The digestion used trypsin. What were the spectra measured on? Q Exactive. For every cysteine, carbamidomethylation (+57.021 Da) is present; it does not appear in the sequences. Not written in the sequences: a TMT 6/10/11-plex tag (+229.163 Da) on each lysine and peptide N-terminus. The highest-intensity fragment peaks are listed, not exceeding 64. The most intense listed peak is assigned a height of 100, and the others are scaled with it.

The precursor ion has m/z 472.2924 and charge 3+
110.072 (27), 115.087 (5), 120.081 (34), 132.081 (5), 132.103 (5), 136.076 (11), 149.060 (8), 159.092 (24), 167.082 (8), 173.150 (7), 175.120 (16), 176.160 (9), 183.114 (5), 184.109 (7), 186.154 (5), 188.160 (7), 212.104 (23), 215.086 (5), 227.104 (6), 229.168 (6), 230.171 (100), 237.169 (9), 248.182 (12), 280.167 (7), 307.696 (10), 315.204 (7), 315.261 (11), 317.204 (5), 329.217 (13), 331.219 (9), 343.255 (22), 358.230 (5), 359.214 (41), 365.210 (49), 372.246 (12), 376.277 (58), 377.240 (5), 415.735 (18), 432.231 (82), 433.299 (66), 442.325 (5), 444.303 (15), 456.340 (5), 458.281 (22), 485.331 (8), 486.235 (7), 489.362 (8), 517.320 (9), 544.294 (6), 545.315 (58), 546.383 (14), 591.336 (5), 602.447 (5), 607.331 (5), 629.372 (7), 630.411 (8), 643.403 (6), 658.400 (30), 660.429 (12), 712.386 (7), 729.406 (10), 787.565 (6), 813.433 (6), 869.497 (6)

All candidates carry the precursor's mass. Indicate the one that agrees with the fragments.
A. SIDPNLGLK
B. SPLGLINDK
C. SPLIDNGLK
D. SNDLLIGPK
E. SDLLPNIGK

Answer E: SDLLPNIGK. The counts of b and y ions that match are 6 for A, 2 for B, 6 for C, 3 for D and 9 for E.

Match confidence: near certain
What each peak is: tag ion 230.17; b1 317.20; y1 376.28; b2 432.23; y2 433.30; a3 517.32; b3 545.32; y3 546.38; y4-NH3 643.40; b4 658.40; y4 660.43; b6 869.50